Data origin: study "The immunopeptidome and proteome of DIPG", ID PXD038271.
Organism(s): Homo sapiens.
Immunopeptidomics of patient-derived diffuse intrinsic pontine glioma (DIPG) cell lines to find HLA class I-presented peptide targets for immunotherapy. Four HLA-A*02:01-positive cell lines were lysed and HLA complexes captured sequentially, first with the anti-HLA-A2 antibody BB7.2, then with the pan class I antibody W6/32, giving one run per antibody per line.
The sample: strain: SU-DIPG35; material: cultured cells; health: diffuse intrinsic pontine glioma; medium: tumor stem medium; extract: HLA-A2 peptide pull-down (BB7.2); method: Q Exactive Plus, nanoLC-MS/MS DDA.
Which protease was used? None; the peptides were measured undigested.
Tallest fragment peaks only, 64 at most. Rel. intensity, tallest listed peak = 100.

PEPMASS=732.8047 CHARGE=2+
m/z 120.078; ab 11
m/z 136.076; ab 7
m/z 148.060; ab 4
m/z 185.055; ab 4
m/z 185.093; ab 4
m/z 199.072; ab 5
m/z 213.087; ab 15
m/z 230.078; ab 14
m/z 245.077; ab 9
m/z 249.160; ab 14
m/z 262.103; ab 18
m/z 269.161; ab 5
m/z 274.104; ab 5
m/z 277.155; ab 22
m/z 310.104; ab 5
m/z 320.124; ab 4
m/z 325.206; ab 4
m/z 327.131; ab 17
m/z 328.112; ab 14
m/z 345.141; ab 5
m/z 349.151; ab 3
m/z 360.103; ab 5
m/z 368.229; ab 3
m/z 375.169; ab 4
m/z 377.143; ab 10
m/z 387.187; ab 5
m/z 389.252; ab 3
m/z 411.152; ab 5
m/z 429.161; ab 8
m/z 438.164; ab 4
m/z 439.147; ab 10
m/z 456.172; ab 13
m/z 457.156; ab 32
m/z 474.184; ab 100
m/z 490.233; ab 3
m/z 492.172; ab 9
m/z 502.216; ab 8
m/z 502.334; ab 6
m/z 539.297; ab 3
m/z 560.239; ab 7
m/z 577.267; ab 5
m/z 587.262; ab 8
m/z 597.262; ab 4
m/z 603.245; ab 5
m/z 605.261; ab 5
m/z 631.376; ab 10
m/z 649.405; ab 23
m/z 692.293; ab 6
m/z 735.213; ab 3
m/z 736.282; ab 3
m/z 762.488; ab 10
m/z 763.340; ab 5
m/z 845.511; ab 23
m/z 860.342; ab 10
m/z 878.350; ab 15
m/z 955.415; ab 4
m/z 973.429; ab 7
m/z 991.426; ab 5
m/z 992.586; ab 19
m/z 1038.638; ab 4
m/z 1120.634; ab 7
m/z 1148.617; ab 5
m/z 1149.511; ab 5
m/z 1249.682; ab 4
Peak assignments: y4 at 474.184, y4-NH3 at 457.156, y2 at 262.103, int. PDN at 327.131, b9 at 878.350, int. PD at 213.087, b3 at 230.078, y4-H2O at 456.172, Imm-F at 120.078, b4 at 377.143, b9-H2O at 860.342, y2-NH3 at 245.077, b5 at 492.172, y5 at 587.262, y9 at 973.429, b7 at 692.293, b10 at 991.426, b6 at 605.261, int. LSDA at 387.187, y3-NH3 at 360.103, int. SDA at 274.104, int. GFD at 320.124, int. PD-CO at 185.093, y1 at 148.060, a4 at 349.151
Hits:
* DGGFDLSDALPDNE	99%
Theoretical neutral mass: 1463.6052 Da | Precursor error: -7.1 ppm | Explained intensity: 54% | Backbone bonds with an ion: 9 of 13 | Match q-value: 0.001 | Protein match: CD99 antigen (CD99, P14209) | Protein's organism: Homo sapiens | Observed mass: 1463.595 Da | Stretches of unproven order: D1-G3, D8-A9, P11-D12